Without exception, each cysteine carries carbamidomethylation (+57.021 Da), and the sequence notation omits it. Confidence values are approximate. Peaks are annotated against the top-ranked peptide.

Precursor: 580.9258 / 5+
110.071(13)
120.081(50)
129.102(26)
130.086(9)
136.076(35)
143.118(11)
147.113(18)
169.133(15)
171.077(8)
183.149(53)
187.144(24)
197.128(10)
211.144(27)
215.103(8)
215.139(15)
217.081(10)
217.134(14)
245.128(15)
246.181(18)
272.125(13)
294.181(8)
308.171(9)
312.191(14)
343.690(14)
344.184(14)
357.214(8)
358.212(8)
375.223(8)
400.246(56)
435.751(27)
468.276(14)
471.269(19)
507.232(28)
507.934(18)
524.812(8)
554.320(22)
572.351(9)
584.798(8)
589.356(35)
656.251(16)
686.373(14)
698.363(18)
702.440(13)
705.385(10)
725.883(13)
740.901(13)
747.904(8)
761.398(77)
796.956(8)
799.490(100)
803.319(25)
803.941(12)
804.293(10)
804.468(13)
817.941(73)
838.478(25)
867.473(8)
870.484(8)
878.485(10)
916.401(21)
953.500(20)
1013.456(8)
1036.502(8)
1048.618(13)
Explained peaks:
  110.07 Imm-H
  129.10 y_1-H2O+
  130.09 y_1-NH3+
  143.12 a_2+
  147.11 y_1+
  169.13 internal PV-CO
  183.15 internal PI-CO
  187.14 internal IT-CO
  197.13 internal PV
  211.14 internal PI
  215.10 internal VD
  215.14 internal IT
  246.18 y_2+
  272.13 internal VDG
  294.18 internal PVP
  308.17 b_3+
  312.19 internal PIT
  343.69 b_6++
  344.18 internal TIE
  357.21 y_3-H2O+
  375.22 y_3+
  400.25 y_7++
  435.75 b_8++
  471.27 b_9++
  507.93 b_15+++
  554.32 internal PITIE
  589.36 y_5+
  686.37 b_6+
  702.44 y_6+
  725.88 b_14++
  761.40 b_15++
  799.49 y_7+
  817.94 b_16++
  867.47 b_17++
  953.50 b_19++
Assignment: AVHHLQLAALDSHGAIVDGPVPITIEVK (99%)
Mods: none
Calculated mass: 2899.5920 Da
Mass error: +0.2 ppm
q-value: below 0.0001
Source protein: Cadherin-17 (Cdh17, Q9R100)
Residues: 89-116
Protein's organism: Mus musculus
Residues the ladder does not order: A1-H3, H4-Q6, L7-A8, L10-G14, D18-G19, P20-V21, T24-I25

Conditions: The sample was sourced from Mus musculus. The sample: genotype: wild type; material: intestine; extract: integral membrane fraction (carbonate-extracted); time: adult. Cleaved with trypsin.